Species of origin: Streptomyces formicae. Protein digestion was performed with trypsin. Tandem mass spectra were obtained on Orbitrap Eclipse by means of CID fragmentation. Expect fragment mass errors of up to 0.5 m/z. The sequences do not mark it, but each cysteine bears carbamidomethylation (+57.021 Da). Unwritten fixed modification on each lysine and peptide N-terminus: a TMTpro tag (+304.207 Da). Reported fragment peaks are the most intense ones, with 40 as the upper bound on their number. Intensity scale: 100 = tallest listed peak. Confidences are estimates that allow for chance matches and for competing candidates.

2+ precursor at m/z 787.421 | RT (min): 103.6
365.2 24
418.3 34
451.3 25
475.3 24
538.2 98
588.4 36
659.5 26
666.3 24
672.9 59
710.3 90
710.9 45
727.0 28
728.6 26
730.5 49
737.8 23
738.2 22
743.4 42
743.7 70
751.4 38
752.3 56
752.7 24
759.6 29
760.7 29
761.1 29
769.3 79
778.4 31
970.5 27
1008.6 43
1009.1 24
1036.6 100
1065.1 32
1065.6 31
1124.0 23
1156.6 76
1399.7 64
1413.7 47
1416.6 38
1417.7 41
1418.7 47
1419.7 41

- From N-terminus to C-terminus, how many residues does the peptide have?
  10 residues in total.

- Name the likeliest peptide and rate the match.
  LWFLGDFTDR
Confidence in the match: 0.99

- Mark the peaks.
  418.3 is b_1; 538.2 is y_4; 710.3 is y_6; 751.4 is b_3; 778.4 is precursor-H2O(2+); 970.5 is y_8; 1036.6 is b_6; 1156.6 is y_9; 1399.7 is b_9

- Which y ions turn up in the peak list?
  y4, y6, y8 and y9.